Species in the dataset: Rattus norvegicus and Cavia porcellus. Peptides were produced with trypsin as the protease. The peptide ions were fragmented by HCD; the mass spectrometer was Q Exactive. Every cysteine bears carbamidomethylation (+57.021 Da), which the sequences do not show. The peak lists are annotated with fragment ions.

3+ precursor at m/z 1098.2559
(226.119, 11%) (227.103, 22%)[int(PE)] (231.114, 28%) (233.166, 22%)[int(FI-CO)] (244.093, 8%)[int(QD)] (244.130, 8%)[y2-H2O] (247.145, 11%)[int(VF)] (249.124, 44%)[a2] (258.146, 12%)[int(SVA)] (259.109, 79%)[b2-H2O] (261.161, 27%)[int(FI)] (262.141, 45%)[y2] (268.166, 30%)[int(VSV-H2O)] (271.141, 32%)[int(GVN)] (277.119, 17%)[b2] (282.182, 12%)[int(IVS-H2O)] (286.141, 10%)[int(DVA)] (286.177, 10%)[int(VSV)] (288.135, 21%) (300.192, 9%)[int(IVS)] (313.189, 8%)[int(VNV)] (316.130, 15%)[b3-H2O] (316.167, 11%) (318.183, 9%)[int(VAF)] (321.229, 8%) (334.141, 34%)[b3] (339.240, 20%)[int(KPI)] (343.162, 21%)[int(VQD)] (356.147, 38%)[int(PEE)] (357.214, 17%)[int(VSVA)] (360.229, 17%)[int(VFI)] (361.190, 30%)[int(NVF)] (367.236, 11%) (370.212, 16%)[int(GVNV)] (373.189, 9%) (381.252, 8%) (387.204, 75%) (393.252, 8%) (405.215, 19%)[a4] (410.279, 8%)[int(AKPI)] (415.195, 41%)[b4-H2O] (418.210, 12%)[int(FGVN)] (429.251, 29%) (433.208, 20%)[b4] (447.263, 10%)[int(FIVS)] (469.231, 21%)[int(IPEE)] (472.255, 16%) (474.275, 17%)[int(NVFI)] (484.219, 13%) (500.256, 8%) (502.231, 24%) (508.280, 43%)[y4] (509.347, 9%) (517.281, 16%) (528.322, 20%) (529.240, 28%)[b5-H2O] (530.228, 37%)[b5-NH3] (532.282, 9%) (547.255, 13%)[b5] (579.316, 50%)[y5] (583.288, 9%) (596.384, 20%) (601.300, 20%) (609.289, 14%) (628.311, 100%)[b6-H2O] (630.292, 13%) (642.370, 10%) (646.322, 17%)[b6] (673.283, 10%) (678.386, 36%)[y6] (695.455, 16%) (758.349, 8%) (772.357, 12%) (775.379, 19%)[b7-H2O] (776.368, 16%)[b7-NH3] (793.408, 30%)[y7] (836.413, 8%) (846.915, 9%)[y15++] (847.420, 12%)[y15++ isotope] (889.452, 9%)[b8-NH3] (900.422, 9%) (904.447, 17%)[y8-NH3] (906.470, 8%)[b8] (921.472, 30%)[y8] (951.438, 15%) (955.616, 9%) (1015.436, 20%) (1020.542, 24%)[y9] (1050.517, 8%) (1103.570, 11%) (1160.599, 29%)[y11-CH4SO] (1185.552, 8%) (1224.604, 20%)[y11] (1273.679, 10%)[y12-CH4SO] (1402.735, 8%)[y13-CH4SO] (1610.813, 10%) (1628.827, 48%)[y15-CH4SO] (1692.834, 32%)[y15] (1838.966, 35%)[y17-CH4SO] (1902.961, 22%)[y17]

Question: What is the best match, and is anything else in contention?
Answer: EFGVNVFIVSVAKPIPEELGM[Oxidation]VQDVAFVDK
Probability correct: 99%
Lower-ranked matches: nothing close

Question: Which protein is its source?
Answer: Cochlin (COCH, P84552, Cavia porcellus), residues 291 to 320; the same sequence is also encoded elsewhere (other genes: 1).

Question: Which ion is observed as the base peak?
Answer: m/z 628.311 corresponds to b6-H2O, i.e. the first 6 residues (EFGVNV), charge 1+ after loss of water.

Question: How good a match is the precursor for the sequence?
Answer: Theoretical m/z = 1098.2440, thus error = +10.9 ppm.